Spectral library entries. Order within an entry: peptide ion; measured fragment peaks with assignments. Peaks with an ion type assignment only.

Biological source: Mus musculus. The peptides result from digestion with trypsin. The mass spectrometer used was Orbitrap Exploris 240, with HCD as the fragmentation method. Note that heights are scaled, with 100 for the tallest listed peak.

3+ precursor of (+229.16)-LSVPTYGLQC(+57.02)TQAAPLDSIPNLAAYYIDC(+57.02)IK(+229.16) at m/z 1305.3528
[136.08, 18%] imm. Y
[212.10, 39%] PN internal
[325.19, 27%] IPN internal
[326.17, 49%] PLD internal
[376.28, 60%] y1
[390.14, 16%] QC(+57.02)T internal
[413.20, 27%] PLDS internal
[430.29, 35%] b2
[489.36, 16%] y2
[501.36, 20%] a3
[529.35, 100%] b3
[649.39, 54%] y3
[727.45, 46%] b5
[764.42, 49%] y4
[877.50, 37%] y5
[890.52, 19%] b6
[947.54, 55%] b7
[1040.56, 49%] y6
[1060.62, 52%] b8
[1188.69, 50%] b9
[1203.62, 61%] y7
[1274.66, 40%] y8
[1449.77, 16%] b11
[1577.82, 20%] b12
[1648.85, 27%] b13
[1669.88, 82%] y12
Chance of being right: 99%

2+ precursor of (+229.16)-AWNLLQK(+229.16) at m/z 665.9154
[159.09, 14%] imm. W
[230.17, 100%] intact tag
[273.21, 18%] a1
[301.21, 37%] b1
[376.28, 52%] y1
[459.29, 8%] a2
[487.28, 13%] b2
[504.33, 30%] y2
[573.33, 8%] a3
[601.33, 42%] b3
[617.42, 31%] y3
[657.40, 13%] parent-NH3++
[686.42, 15%] a4
[714.41, 34%] b4
[730.50, 13%] y4
[827.50, 26%] b5
[844.55, 18%] y5
[955.55, 16%] b6
[1030.62, 20%] y6
Chance of being right: 99%